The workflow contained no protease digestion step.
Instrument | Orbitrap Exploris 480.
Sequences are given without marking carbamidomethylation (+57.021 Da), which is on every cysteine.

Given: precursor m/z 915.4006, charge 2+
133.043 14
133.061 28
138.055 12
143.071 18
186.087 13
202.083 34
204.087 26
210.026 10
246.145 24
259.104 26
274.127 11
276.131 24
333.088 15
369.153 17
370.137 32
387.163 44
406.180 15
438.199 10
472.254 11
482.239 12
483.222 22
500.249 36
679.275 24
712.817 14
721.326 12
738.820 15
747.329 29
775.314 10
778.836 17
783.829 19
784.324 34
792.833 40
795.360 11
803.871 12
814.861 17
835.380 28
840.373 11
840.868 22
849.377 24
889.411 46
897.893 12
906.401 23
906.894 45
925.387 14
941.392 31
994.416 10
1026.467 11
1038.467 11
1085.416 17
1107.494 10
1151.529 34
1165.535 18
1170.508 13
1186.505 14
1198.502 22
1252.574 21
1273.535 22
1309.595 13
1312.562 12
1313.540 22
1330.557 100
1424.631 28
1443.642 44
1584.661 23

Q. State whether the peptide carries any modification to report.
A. None.

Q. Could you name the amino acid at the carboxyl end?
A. N, asparagine.

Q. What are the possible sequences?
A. SNGQLGSCHPLTGDCIN - 99%

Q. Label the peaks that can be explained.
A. 133.043 (Imm-C(cam)), 133.061 (y1), 186.087 (GQ internal), 202.083 (b2), 246.145 (y2), 259.104 (b3), 333.088 (GDC internal), 369.153 (b4-H2O), 370.137 (b4-NH3), 387.163 (b4), 406.180 (y3), 472.254 (a5), 482.239 (b5-H2O), 483.222 (b5-NH3), 500.249 (b5), 679.275 (y6), 712.817 (b14++), 783.829 (b15-H2O++), 784.324 (b15-NH3++), 792.833 (b15++), 814.861 (y15++), 840.373 (b16-H2O++), 840.868 (b16-NH3++), 849.377 (b16++), 889.411 (y8), 906.401 (precursor-H2O++), 906.894 (precursor-NH3++), 941.392 (b9), 1026.467 (y9), 1151.529 (b11), 1186.505 (y10), 1252.574 (b12), 1273.535 (y11), 1309.595 (b13), 1313.540 (y12-NH3), 1330.557 (y12), 1424.631 (b14), 1443.642 (y13), 1584.661 (b15)

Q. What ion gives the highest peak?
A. m/z: 1330.557 | Ion: y12 | Description: the last 12 residues (GSCHPLTGDCIN), charge 1+

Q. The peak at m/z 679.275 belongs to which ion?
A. It is y6 at m/z 679.275: the last 6 residues (TGDCIN), charge 1+.

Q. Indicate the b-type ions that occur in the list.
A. b2, b3, b4, b5, b9, b11, b12, b13, b14, b15 and b16.